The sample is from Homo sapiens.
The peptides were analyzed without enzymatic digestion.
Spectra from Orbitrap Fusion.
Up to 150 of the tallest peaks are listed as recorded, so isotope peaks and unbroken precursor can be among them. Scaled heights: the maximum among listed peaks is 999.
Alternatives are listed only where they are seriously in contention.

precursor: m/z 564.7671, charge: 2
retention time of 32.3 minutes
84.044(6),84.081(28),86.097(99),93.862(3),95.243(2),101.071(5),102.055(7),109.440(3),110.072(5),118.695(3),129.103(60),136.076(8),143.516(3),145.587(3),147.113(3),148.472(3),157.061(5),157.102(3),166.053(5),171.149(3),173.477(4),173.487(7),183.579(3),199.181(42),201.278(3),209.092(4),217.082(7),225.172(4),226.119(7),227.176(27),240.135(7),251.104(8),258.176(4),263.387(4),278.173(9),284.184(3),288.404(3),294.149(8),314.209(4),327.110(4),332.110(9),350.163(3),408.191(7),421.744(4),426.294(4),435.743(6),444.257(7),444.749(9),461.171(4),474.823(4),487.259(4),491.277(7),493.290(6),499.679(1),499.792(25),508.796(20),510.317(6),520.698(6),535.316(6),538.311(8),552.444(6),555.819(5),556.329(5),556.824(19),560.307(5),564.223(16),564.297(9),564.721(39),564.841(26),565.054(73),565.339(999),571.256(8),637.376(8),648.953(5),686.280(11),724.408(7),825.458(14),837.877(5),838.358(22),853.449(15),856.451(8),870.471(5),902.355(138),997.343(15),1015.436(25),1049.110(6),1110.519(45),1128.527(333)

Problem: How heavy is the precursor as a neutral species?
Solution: Mass (neutral) 1127.520 Da, computed as (m/z − 1.00728) × 2.

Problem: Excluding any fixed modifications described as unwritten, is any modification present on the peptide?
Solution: Yes, this peptide carries oxidation on M9.

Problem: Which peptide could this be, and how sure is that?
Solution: ILSEDYNKM(ox)
Match confidence: high
Also possible: none found

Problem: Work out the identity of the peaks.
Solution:
* 84.044 = imm(E-H2O)
* 84.081 = imm(K-NH3)
* 86.097 = imm(L/I)
* 102.055 = imm(E)
* 136.076 = imm(Y)
* 166.053 = y1+
* 199.181 = a2+
* 227.176 = b2+
* 294.149 = y2+
* 314.209 = b3+
* 332.110 = internal-SED
* 408.191 = y3+
* 571.256 = y4+
* 686.280 = y5+
* 838.358 = y7-CH4SO+
* 902.355 = y7+
* 1015.436 = y8+
* 1128.527 = p+

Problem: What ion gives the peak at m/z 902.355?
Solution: The peak at m/z 902.355 belongs to y7+, i.e. the last 7 residues (SEDYNKM), charge 1+.